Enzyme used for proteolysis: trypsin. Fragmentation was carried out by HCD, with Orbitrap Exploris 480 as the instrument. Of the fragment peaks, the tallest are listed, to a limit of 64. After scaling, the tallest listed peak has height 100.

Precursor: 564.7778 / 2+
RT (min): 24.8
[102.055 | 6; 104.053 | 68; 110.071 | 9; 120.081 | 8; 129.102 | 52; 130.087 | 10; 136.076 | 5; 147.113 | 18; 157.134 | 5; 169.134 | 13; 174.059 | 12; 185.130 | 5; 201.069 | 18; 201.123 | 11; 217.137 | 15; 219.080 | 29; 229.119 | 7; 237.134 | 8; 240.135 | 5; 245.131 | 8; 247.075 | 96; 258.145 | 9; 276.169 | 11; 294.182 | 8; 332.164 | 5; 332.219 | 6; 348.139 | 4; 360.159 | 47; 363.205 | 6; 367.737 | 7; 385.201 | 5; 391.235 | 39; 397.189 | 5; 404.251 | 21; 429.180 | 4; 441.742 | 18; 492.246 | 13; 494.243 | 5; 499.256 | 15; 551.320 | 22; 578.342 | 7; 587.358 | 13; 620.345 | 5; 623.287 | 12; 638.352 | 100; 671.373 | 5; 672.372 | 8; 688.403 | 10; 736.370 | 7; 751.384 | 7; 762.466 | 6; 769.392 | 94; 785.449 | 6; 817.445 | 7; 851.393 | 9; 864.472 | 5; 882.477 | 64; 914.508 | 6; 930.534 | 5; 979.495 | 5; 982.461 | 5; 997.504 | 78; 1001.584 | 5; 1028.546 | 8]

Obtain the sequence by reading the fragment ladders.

Precursor m/z = 564.7778, charge = 2+, neutral mass = 1127.541 Da.

y ions, from the C-terminus, starting at water plus a proton (19.018):
y1 147.113: +128.095 = K
y3 404.251: +257.138 = possibly E + K, or R + T
y4 551.320: +147.069 = F
y5 638.352: +87.032 = S
y6 769.392: +131.040 = M
y7 882.477: +113.085 = L/I
y8 997.504: +115.027 = D
Going from the last y ion to the whole peptide (MH+): 131.04 = M

b series | from N-terminus | start H+ (1.007):
b2 247.075: +246.068 = possibly D + M
b3 360.159: +113.084 = L/I

Partial sequence: MDLMSF[257.138]K. L is written for L/I.

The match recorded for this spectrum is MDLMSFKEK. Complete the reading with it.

257.138 Da is KE, whose residues add up to 257.138.
Whole peptide: calculated 1127.536 Da, measured 1127.541.

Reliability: very strong, 99%
Peaks accounted for: 102.055 [imm. E], 104.053 [imm. M], 120.081 [imm. F], 129.102 [y1-H2O+], 130.087 [y1-NH3+], 147.113 [y1+], 201.123 [internal-DL-CO], 217.137 [internal-LM-CO], 219.080 [a2+], 229.119 [internal-DL], 245.131 [internal-LM], 247.075 [b2+], 258.145 [y2-H2O+], 276.169 [internal-FK], 332.164 [a3+], 360.159 [b3+], 363.205 [internal-SFK], 385.201 [y6++], 404.251 [y3+], 441.742 [y7++], 492.246 [internal-SFKE], 494.243 [internal-MSFK], 499.256 [y8++], 551.320 [y4+], 620.345 [y5-H2O+], 638.352 [y5+], 751.384 [y6-H2O+], 769.392 [y6+], 864.472 [y7-H2O+], 882.477 [y7+], 979.495 [y8-H2O+], 997.504 [y8+]